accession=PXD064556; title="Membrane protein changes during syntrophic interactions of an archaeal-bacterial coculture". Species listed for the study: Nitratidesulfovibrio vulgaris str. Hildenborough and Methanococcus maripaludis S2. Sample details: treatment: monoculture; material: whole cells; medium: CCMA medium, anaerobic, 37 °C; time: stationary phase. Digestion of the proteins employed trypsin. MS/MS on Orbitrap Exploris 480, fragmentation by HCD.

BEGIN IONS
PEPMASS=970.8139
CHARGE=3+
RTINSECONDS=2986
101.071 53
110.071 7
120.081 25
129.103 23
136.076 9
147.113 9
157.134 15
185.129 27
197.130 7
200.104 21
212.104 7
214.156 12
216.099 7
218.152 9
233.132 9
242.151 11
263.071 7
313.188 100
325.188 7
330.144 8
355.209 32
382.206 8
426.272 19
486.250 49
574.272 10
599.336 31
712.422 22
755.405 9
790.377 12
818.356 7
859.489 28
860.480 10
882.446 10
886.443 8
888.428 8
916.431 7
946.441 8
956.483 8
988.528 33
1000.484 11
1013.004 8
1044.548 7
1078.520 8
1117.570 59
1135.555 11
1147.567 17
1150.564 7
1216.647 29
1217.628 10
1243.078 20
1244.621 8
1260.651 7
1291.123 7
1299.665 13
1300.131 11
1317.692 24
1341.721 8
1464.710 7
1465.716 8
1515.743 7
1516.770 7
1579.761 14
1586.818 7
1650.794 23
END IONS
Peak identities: 147.113 (y1 +K), 218.152 (y2 +A), 355.209 (y3 +H), 486.250 (y4 +M), 599.336 (y5 +I), 712.422 (y6 +L), 859.489 (y7 +F), 988.528 (y8 +E), 1117.570 (y9 +E), 1216.647 (y10 +V), 1317.692 (y11 +T), 1464.710 (y12 +M(ox)), 1579.761 (y13 +D), 790.377 (y13²⁺), 1650.794 (y14 +A), 882.446 (y15²⁺ +L), 1013.004 (y17²⁺ +NF), 1078.520 (y18²⁺ +M), 1135.555 (y19²⁺ +N), 1243.078 (y21²⁺ +SQ), 185.129 (b2 +IA), 313.188 (b3 +Q), 426.272 (b4 +L), 755.405 (b7 +SQN), 886.443 (b8 +M), 1000.484 (b9 +N), 1147.567 (b10 +F), 1260.651 (b11 +L), 129.103 (y1-H2O), 1299.665 (y11-H2O), 1291.123 (y22-NH3²⁺), 157.134 (a2), 200.104 (int(AQ)), 214.156 (int(QL-CO)), 216.099 (int(SQ)), 242.151 (int(QL)), 263.071 (int(DM(ox))), 330.144 (int(SQN)), 101.071 (immonium Q), 110.071 (immonium H), 120.081 (immonium F), 1465.716 (y12 iso1)
Assignment: IAQLSQNMNFLADM(ox)TVEEFLIMHAK - almost certain, 99%
Modifications: oxidation on M14 | Backbone bonds with an ion: 22 of 24 | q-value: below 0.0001